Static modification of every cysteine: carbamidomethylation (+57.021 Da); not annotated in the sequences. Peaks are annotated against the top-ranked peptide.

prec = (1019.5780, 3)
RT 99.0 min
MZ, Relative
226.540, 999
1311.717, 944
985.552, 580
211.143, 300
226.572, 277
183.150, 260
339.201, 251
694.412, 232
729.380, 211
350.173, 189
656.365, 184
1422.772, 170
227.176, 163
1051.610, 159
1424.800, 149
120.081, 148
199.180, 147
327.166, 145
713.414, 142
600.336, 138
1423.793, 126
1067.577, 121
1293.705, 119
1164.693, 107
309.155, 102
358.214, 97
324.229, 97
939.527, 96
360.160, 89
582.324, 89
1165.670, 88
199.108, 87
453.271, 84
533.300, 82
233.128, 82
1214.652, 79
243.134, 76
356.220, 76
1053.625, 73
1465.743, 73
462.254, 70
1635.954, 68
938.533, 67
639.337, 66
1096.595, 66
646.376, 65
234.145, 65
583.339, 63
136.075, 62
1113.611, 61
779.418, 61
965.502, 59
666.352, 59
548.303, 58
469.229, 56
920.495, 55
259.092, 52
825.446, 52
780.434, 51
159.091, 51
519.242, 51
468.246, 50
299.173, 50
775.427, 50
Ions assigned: 120.081 is immonium F; 183.150 is internal-PL-CO; 199.108 is internal-PT; 199.180 is a2; 211.143 is internal-PL; 227.176 is b2; 234.145 is y2; 243.134 is internal-LE; 259.092 is internal-EE; 309.155 is internal-PTQ-H2O; 324.229 is internal-PLL; 327.166 is internal-PTQ; 339.201 is internal-PLQ; 356.220 is b3; 358.214 is internal-PLF; 453.271 is b4; 462.254 is y4; 468.246 is internal-EPLQ; 469.229 is internal-IEEP; 519.242 is internal-FIEE; 533.300 is y5; 548.303 is y10-H2O++; 600.336 is internal-PLFIE; 639.337 is internal-PLEIAD; 646.376 is y6; 656.365 is y12++; 694.412 is b6; 729.380 is internal-PLFIEE; 775.427 is y7; 985.552 is y9; 1051.610 is b9; 1096.595 is y10-NH3; 1113.611 is y10; 1164.693 is b10; 1214.652 is y11; 1293.705 is y12-H2O; 1311.717 is y12; 1422.772 is b12; 1424.800 is y13
Rank 1: LLEPLQPLFIEEPLLPTQPLEIADLSK
Conf.: confident
Modified residues: none | Chemical formula: C144H234N30O42 | Matched intensity: 65% | Cleavages seen: 17 of 26 | Source protein: Mandelate racemase/muconate lactonizing enzyme C-terminal domain-containing protein (FOMPIDRAFT_156081, S8EAV9) | Position in protein: 198-224 | Precursor neutral mass: 3055.712 Da

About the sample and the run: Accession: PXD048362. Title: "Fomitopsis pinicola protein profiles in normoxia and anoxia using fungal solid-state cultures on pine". The biological material was derived from Fomitopsis pinicola. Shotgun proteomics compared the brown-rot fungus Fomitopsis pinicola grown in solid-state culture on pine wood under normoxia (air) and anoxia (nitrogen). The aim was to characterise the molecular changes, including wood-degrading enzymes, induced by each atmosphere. Digestion was done with trypsin. Acquisition instrument: Orbitrap Exploris 480.